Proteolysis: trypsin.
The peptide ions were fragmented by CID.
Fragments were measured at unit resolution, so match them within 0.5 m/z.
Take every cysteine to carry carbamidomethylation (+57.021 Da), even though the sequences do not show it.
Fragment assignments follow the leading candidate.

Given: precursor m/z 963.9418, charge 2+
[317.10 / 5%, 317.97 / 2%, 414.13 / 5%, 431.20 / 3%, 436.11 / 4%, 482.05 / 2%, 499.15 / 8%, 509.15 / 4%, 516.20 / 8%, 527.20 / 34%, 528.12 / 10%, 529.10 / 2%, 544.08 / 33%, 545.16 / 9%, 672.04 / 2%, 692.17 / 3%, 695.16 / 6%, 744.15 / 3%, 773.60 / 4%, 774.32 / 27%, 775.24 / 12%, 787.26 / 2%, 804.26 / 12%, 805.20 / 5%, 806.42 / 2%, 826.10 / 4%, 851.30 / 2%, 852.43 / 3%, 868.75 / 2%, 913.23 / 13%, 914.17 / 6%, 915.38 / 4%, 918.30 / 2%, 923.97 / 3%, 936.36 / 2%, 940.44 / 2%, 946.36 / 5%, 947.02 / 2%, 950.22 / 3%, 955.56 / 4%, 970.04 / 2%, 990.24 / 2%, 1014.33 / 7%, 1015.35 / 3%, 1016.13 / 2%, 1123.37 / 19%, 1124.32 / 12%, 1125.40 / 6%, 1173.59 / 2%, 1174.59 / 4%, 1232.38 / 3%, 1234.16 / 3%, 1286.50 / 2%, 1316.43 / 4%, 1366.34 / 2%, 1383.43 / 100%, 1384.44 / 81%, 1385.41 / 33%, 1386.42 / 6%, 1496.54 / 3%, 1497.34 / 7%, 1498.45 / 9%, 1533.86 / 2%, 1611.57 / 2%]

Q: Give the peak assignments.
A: 509.15 -> y4 | 695.16 -> y6 +SV | 826.10 -> y7 +M | 913.23 -> y8 +S | 1123.37 -> y10 +PI | 1286.50 -> y11 +Y | 1383.43 -> y12 +P | 692.17 -> y12++ | 1496.54 -> y13 +I | 317.10 -> b3 +CGV | 544.08 -> b5 +NI | 804.26 -> b7 +PY | 1014.33 -> b9 +PI | 1232.38 -> b11 +SM | 414.13 -> b4-NH3 | 527.20 -> b5-NH3 | 787.26 -> b7-NH3 | 516.20 -> a5 | 528.12 -> b5-NH3 13C | 545.16 -> b5 13C | 805.20 -> b7 13C | 914.17 -> y8 13C | 1015.35 -> b9 13C | 1124.32 -> y10 13C | 1384.44 -> y12 13C

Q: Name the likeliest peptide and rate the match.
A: CGVNIPYPISMSVDCSK, near certain

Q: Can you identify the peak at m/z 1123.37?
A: The peak at m/z 1123.37 is y10: the last 10 residues (PISMSVDCSK), charge 1+.

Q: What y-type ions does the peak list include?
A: y4, y6, y7, y8, y10, y11, y12 and y13.

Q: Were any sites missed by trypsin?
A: None present.